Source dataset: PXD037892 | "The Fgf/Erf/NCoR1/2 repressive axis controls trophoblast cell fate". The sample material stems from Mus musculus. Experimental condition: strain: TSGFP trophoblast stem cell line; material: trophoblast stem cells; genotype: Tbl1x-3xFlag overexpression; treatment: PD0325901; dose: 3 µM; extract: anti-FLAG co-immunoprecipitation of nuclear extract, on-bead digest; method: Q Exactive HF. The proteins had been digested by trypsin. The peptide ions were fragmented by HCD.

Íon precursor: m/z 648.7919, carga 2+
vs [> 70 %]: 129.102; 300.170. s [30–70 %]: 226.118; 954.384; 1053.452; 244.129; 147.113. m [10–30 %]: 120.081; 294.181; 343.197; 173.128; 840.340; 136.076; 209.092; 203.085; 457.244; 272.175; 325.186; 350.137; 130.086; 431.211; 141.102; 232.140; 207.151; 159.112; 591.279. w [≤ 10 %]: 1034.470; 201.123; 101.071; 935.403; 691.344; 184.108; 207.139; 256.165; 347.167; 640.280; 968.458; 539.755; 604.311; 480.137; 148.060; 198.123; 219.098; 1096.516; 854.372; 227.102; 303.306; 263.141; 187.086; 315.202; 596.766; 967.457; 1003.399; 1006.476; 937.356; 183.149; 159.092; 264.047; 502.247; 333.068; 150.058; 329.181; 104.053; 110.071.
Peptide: DKVNC[Methylthio]SFYFK
Confidence: 99%
Modified residues: methylthio (MMTS) blocking on C5
Monoisotopic mass: 1295.5679 Da
Error: +1.1 ppm
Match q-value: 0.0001
Precursor neutral mass: 1295.569 Da
Order not fixed by the main ion series: none
What each peak is: 147.113 is y1+ | 294.181 is y2+ | 604.311 is y4+ | 691.344 is y5+ | 954.384 is y7+ | 1053.452 is y8+ | 591.279 is y9++ | 244.129 is b2+ | 343.197 is b3+ | 457.244 is b4+ | 840.340 is b7+ | 1003.399 is b8+ | 129.102 is y1-H2O+ | 130.086 is y1-NH3+ | 937.356 is y7-NH3+ | 226.118 is b2-H2O+ | 227.102 is b2-NH3+ | 325.186 is b3-H2O+ | 315.202 is a3+ | 640.280 is precursor-NH3++ | 264.047 is internal NC[Methylthio] | 120.081 is F immonium | 136.076 is Y immonium